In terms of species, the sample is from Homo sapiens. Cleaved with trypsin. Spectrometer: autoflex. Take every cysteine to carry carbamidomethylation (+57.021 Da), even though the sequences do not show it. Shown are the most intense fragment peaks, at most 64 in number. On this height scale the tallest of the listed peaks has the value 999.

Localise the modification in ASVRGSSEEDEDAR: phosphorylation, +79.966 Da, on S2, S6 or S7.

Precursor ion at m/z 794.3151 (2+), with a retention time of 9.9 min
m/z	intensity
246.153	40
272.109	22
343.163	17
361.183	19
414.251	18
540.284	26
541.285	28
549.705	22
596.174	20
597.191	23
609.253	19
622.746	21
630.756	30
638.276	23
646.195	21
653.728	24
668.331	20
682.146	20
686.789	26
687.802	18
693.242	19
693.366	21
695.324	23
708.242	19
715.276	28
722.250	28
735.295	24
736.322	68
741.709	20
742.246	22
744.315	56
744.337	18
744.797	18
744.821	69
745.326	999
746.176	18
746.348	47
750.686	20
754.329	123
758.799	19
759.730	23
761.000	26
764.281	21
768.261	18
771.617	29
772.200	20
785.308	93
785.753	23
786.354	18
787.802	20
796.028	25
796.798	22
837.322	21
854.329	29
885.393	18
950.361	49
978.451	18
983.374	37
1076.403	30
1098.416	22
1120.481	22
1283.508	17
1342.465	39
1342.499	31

What is seen for b6 at 638.276 and y8 at 950.361 fits S6 and does not fit S7. The signal assigned to b4 at 414.251 and y12++ at 715.276 is compatible with S6 and not with S2. The answer is S6, corresponding to ASVRGS(+79.97)SEEDEDAR.

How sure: good, 95%
Assignments: precursor-H3PO4++ = 745.326, precursor-H2O++ = 785.308, y8 = 950.361, y2 = 246.153, b12 = 1342.465, b9 = 983.374, y10-H3PO4 = 1076.403, b8 = 854.329, y12++ = 715.276, b6-H3PO4 = 540.284, b6 = 638.276, b10++ = 549.705, b10 = 1098.416, b12-H3PO4++ = 622.746, b8-NH3 = 837.322, y13++ = 758.799, y3 = 361.183, b4 = 414.251, b9-H3PO4 = 885.393, y3-H2O = 343.163